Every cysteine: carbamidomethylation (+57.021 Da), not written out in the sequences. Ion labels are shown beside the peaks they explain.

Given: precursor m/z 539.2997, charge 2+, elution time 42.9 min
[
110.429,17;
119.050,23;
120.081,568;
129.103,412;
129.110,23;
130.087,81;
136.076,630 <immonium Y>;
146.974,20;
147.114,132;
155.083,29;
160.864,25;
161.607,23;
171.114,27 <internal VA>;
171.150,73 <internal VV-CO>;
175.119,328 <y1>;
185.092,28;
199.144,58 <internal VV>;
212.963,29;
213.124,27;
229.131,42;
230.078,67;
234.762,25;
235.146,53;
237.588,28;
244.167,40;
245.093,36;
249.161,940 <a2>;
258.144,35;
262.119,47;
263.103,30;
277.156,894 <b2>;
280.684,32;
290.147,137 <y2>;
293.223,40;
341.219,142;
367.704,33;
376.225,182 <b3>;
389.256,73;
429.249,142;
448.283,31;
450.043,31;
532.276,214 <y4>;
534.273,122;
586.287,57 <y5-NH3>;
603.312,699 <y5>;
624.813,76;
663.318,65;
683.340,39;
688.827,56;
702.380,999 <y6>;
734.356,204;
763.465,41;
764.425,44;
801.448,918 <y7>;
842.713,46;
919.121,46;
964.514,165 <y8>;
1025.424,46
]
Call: LYVVAIEDR, near certain
Formula: C49H80N12O15
Precursor mass error: -1.6 ppm
Bonds covered: 7 of 8
From protein: Protein arginine N-methyltransferase 8 (PRMT8, Q9NR22)
Organism: Homo sapiens

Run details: The sample was prepared from Homo sapiens. Fragmentation type: HCD.